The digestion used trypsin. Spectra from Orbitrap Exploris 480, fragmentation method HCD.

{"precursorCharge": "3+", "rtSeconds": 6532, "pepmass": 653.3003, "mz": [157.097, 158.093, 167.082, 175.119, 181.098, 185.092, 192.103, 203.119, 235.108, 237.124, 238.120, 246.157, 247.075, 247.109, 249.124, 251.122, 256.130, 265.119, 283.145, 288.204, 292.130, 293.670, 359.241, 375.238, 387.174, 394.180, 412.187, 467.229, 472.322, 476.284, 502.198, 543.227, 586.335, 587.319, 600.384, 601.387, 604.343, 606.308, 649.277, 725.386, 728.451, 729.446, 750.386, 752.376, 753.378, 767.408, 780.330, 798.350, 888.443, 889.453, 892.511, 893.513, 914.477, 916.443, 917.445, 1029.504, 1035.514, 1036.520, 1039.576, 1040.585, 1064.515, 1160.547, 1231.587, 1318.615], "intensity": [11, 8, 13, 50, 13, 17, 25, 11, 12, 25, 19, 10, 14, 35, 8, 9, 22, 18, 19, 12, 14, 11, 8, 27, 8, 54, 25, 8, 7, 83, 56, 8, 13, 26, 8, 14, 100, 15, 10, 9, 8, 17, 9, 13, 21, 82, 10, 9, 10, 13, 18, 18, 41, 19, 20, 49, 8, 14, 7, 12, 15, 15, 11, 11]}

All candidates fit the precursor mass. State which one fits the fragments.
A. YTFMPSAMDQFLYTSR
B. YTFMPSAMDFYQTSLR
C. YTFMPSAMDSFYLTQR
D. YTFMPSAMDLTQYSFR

B; YTFMPSAMDFYQTSLR. Matching b and y ions: 10 for A, 15 for B, 10 for C and 10 for D.

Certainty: confident, 99%
Ion assignments: 604.343 [y5+], 476.284 [y4+], 767.408 [y6+], 502.198 [int. PSAMD], 394.180 [b3-H2O+], 175.119 [y1+], 1029.504 [y8+], 914.477 [y7+], 247.109 [b2-H2O+], 375.238 [y3+], 587.319 [y5-NH3+], 237.124 [a2+], 412.187 [b3+], 256.130 [int. PSA], 238.120 [int. PSA-H2O], 265.119 [b2+], 185.092 [int. PS], 1160.547 [y9+], 292.130 [int. YQ], 247.075 [int. MD], 586.335 [y5-H2O+], 167.082 [int. PS-H2O], 288.204 [y2+], 293.670 [y5-H2O++], 1318.615 [y11+], 157.097 [int. PS-CO], 1231.587 [y10+], 750.386 [y6-NH3+], 798.350 [b7+], 387.174 [int. MPSA], 249.124 [int. TF], 158.093 [y1-NH3+], 543.227 [b4+]